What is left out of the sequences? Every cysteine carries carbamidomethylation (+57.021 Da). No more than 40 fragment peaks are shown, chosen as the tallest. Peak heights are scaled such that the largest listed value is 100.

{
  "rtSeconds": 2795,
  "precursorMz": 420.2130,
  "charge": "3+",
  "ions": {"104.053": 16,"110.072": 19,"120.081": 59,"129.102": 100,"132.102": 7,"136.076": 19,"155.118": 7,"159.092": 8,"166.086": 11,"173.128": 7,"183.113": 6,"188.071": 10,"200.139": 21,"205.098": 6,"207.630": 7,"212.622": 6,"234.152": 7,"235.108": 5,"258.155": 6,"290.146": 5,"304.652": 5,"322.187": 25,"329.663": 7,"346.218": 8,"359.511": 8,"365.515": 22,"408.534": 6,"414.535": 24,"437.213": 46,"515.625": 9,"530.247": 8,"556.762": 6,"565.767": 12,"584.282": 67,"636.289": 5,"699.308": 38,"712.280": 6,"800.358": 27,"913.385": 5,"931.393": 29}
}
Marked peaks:
m/z 104.053: imm M
m/z 120.081: imm F
m/z 166.086: y1
m/z 183.113: b2-NH3
m/z 200.139: b2
m/z 322.187: y2
m/z 329.663: b6-NH3++
m/z 414.535: parent-NH3+++
m/z 437.213: y3
m/z 530.247: y8++
m/z 556.762: y9-H2O++
m/z 565.767: y9++
m/z 584.282: y4
m/z 699.308: y5
m/z 800.358: y6
m/z 913.385: y7-H2O
m/z 931.393: y7
Likeliest peptide: KAKMTDFDRF
Confidence: 99%
Calculated monoisotopic mass: 1257.6176 Da
Precursor mass error: -0.3 ppm
Intensity explained: 59%
Backbone bonds with an ion: 9 of 9
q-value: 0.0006
Organism: Homo sapiens
Neutral mass: 1257.617 Da

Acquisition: Origin (species): Homo sapiens. Sample details: material: prefrontal cortex, sarkosyl-insoluble filament extract; clinical group: FTLD-TDP type C; extract: sarkosyl-insoluble, chymotrypsin digest; fraction: 4. Peptides were produced with chymotrypsin as the protease. Peptides were fragmented with HCD and the spectra were recorded on Q Exactive Plus.